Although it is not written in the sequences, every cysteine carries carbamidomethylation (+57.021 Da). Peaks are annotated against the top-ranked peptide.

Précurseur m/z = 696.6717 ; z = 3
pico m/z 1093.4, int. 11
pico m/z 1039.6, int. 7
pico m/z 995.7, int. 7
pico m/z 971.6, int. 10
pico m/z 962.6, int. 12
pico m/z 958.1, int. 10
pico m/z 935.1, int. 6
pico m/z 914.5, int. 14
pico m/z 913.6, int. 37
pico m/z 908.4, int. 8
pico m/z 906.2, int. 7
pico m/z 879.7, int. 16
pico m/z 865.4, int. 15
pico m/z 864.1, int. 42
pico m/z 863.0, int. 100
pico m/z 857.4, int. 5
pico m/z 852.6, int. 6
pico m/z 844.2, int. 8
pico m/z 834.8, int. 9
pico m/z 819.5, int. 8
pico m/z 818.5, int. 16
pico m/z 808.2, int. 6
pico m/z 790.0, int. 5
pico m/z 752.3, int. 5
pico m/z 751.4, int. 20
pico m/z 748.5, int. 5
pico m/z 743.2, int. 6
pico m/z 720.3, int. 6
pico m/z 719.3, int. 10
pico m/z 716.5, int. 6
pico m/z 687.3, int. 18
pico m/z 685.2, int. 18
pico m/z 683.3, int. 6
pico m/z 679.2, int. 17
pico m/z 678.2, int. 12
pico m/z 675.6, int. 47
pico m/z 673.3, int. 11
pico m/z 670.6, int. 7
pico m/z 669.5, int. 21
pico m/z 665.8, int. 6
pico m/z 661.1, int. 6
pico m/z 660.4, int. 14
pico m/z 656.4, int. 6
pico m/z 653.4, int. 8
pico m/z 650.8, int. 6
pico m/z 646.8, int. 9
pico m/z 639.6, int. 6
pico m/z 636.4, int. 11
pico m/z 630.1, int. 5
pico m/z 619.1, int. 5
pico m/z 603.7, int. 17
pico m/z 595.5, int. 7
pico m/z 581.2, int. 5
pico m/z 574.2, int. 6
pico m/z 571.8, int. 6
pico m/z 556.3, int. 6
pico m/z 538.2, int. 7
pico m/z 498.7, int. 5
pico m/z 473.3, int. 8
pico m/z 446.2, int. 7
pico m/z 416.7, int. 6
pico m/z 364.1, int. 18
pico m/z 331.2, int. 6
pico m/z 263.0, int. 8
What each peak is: y15^2+ = 863.0, y16^2+ = 913.6, b11^2+ = 669.5, y7 = 751.4, b3 = 364.1, y12^2+ = 685.2, b10-H2O^2+ = 603.7, b15^2+ = 879.7, b11-H2O^2+ = 660.4, b17-H2O^2+ = 962.6, y6 = 636.4, b9 = 1093.4, b17^2+ = 971.6, b6 = 719.3, b14-H2O^2+ = 834.8, b2 = 263.0, y5 = 473.3, b14^2+ = 844.2, b9-H2O^2+ = 538.2, y3 = 331.2, y10^2+ = 571.8, y7 isotope = 752.3
Sequences that fit: {"DFTPEEINFMLDYAAALK": "high, 99%"}
PTMs: none | Calculated monoisotopic mass: 2086.9921 Da | Intensity explained: 48% | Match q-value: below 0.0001 | Observed mass: 2086.993 Da | Stretches of unproven order: D1-F2, P4-E6, I7-N8, M10-L11, A16-L17

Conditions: The specimen is from Eubacterium limosum. Recorded for this sample: strain: ATCC 8486; genome: CP019962.1; material: cells; treatment: gamma-butyrobetaine as growth substrate; dose: 50 mM; medium: defined anaerobic low salt medium. Digestion enzyme: trypsin. Instrument for these spectra: Orbitrap Fusion. Expect fragment mass errors of up to 0.5 m/z.